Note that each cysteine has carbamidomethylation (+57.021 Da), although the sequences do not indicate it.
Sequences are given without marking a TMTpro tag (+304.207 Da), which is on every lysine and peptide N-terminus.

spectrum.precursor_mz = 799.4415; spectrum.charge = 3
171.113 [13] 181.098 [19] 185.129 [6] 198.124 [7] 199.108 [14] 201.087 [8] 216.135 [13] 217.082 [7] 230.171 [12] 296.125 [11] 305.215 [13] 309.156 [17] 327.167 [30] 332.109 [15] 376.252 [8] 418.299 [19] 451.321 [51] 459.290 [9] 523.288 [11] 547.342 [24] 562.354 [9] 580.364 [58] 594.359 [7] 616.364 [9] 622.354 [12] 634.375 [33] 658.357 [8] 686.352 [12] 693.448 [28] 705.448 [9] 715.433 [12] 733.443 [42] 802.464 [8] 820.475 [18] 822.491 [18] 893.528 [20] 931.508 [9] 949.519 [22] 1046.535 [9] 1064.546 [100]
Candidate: LESVSEDPTQLAEIEK (confident, 99%)
Bonds covered: 12 of 15
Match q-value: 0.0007
Protein: N-terminal kinase-like protein (Scyl1, Q5M9F8)
Location: 537-552
Peak assignments:
- 171.11: int. PT-CO
- 181.10: int. PT-H2O
- 185.13: int. LA
- 199.11: int. PT
- 201.09: int. AE
- 217.08: int. ES
- 305.22: cleaved tag
- 309.16: int. PTQ-H2O
- 327.17: int. PTQ
- 332.11: int. SED
- 418.30: b1
- 451.32: y1
- 547.34: b2
- 562.35: y2-H2O
- 580.36: y2
- 616.36: b3-H2O
- 634.38: b3
- 693.45: y3
- 705.45: a4
- 715.43: b4-H2O
- 733.44: b4
- 802.46: b5-H2O
- 820.48: b5
- 822.49: y4
- 893.53: y5
- 931.51: b6-H2O
- 949.52: b6
- 1046.54: b7-H2O
- 1064.55: b7

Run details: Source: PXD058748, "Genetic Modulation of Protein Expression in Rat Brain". The sample analysed here came from Rattus norvegicus. The sample: material: whole brain. Digestion: trypsin. Acquisition: HCD on Orbitrap Fusion.